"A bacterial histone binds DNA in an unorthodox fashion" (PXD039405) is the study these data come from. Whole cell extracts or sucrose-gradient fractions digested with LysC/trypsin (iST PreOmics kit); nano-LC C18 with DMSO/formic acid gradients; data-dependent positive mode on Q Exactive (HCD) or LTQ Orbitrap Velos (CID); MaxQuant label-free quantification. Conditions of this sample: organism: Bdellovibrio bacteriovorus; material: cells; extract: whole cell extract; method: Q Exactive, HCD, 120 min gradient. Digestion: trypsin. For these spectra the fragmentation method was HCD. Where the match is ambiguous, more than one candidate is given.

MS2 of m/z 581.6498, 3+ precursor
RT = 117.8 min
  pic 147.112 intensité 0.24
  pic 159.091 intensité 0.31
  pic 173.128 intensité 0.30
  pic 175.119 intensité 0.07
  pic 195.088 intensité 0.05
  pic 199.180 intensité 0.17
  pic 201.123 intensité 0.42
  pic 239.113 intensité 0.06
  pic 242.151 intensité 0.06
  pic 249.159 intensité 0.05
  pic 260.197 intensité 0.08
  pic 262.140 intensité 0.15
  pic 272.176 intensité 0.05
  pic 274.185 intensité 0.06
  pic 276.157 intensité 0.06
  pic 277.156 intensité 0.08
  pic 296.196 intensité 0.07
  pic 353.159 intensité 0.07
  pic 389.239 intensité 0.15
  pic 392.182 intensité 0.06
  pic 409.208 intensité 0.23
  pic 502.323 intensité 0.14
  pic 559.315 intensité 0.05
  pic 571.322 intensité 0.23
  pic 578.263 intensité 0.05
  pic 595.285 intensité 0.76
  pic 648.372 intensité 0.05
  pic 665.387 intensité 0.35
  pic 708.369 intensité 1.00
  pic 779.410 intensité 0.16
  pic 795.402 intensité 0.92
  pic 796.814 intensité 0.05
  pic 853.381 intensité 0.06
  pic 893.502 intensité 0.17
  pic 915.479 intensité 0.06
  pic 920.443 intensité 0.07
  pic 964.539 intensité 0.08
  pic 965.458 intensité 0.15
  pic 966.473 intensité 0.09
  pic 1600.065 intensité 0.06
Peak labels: y_1 (147.11), int(TH) (239.11), int(IY-CO) (249.16), y_2 (276.16), int(IY) (277.16), b_3 (353.16), y_3 (389.24), int(DIY) (392.18), y_4 (502.32), b_5-NH3 (578.26), b_5 (595.29), y_5-NH3 (648.37), y_5 (665.39), b_6 (708.37), b_7 (779.41), y_7 (893.50), y_8 (964.54), b_9 (965.46)
Rank 1: NTHLELAADIYLLEK
Match probability: 50%
Alternative assignments: NTHLELAADIYILEK (50%)